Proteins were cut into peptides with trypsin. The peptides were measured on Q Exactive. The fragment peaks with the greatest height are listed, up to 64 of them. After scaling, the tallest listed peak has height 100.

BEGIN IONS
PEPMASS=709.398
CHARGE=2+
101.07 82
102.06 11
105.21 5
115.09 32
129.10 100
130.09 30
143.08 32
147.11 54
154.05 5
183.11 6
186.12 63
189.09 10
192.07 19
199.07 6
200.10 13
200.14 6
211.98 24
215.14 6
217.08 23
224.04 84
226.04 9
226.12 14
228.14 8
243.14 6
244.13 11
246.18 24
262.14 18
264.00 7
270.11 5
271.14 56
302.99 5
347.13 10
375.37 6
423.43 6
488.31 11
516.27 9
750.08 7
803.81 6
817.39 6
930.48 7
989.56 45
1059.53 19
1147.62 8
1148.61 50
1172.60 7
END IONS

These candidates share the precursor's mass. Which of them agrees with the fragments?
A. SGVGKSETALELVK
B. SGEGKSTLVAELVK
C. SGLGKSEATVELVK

Option A.

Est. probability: 99%
Labelled peaks:
129.10 y(1)-H2O
147.11 y(1)
989.56 y(9)
130.09 y(1)-NH3
246.18 y(2)
1059.53 b(11)
226.12 b(3)-H2O
102.06 imm E
244.13 b(3)
488.31 y(4)
516.27 b(6)
930.48 b(10)
1172.60 b(12)
817.39 b(9)